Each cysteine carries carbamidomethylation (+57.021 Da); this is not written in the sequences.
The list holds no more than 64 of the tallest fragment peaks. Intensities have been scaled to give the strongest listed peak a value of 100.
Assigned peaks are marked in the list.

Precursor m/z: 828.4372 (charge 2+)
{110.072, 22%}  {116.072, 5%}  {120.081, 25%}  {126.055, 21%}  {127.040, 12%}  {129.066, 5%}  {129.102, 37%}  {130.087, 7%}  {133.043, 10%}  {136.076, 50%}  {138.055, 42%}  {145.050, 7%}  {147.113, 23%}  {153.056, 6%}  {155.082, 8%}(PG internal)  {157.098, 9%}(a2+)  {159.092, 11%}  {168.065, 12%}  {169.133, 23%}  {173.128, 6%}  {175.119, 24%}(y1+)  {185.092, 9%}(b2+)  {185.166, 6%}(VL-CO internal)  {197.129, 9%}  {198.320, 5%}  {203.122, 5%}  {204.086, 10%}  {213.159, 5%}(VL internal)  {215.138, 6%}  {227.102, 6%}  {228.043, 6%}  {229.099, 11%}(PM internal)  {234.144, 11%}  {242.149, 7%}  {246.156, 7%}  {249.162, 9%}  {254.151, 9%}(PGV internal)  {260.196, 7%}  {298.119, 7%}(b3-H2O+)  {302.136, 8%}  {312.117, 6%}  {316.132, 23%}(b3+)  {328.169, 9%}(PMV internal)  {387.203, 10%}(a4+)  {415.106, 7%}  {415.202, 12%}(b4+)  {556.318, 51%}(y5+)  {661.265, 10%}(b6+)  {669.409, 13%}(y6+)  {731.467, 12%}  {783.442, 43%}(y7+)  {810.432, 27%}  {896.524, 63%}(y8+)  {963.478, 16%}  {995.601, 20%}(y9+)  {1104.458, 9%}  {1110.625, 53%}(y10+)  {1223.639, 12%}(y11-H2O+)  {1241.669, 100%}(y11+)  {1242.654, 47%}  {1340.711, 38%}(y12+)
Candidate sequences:
1) SPMVMDVLNIPGVQR, 0.99
Mods: none
Elemental formula: C71H122N20O21S2
Precursor error: +3.8 ppm
Explained intensity: 50%
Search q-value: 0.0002
Source protein: Dynein heavy chain, cytoplasmic (LOC725068, A0A7M7L8C8)
Position in protein: 1589-1603
Taxon: Apis mellifera
Observed mass: 1654.860 Da
Residues whose order the peaks leave open: S1-P2, P11-Q14

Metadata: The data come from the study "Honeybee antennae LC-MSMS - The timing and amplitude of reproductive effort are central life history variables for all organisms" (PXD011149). Sample: Apis mellifera. Digestion of the proteins employed trypsin. Spectra from Q Exactive.